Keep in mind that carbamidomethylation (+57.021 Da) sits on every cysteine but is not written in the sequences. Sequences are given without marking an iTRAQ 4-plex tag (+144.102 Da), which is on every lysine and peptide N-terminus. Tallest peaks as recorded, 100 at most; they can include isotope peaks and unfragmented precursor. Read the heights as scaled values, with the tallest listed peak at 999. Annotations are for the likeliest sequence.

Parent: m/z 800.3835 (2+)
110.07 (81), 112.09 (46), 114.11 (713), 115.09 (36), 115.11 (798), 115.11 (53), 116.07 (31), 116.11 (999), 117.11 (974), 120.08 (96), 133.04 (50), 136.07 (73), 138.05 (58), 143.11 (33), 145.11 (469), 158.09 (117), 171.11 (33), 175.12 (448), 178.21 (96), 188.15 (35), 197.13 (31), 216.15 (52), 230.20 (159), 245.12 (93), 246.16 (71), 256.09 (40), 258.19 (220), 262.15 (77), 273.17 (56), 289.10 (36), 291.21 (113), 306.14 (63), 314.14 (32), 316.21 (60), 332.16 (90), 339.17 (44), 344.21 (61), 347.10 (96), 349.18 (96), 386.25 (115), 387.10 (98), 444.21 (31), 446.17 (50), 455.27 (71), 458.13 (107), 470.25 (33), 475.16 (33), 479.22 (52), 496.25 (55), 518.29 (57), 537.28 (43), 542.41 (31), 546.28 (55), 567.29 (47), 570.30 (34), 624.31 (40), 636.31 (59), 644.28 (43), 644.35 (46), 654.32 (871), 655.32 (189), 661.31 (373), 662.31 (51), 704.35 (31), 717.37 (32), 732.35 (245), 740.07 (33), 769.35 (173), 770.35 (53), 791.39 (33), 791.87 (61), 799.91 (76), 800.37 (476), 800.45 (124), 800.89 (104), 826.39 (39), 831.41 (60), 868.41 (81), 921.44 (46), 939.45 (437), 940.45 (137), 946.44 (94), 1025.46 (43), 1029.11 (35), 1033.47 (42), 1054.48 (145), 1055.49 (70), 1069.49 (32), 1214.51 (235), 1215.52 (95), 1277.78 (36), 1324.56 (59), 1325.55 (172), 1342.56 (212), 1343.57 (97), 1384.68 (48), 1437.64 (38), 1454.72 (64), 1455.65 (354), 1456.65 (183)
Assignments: y1 = 175.12, y2 = 262.15, y3 = 349.18, y4 = 496.25, y5 = 567.29, y6 = 654.32, y7 = 769.35, y8 = 868.41, y9 = 939.45, y10 = 1054.48, y11 = 1214.51, y12 = 1342.56, b1 = 258.19, b2 = 386.25, b3 = 546.28, b4 = 661.31, b5 = 732.35, b6 = 831.41, b7 = 946.44, b8 = 1033.47, y1-17 = 158.09, y2-17 = 245.12, y3-17 = 332.16, y4-17 = 479.22, y6-18 = 636.31, y9-18 = 921.44, y12-18 = 1324.56, y12-17 = 1325.55, b4-17 = 644.28, a1 = 230.20, a3 = 518.29, a5 = 704.35, p-17^2 = 791.87, internal AV = 171.11, internal QC = 289.10, internal SAF = 306.14, internal CDA = 347.10, internal CDAV = 446.17, internal QCDA = 475.16, imm(R-17) = 112.09, imm(F) = 120.08, imm(C(cam)) = 133.04, cleaved tag = 145.11, tag reporter = 114.11, tag reporter = 115.11, tag reporter = 115.11, tag reporter = 116.11, tag reporter = 117.11, y6 iso1 = 655.32, b4 iso1 = 662.31, y7 iso1 = 770.35, y9 iso1 = 940.45, y10 iso1 = 1055.49, y11 iso1 = 1215.52, y12 iso1 = 1343.57
Peptide call: LQCDAVN(deam)SAFSSR (0.99)
PTMs: deamidation on N7
Mass error: +2.7 ppm
Bonds covered: 12 of 12

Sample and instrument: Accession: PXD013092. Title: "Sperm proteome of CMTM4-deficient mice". The sample derives from Mus musculus. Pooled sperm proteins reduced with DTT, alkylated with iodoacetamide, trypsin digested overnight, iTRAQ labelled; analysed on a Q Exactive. Conditions of this sample: material: sperm; itraq mix: Cmtm4 knockout and wild type. Proteolysis: trypsin. Mass spectrometer used: Q Exactive.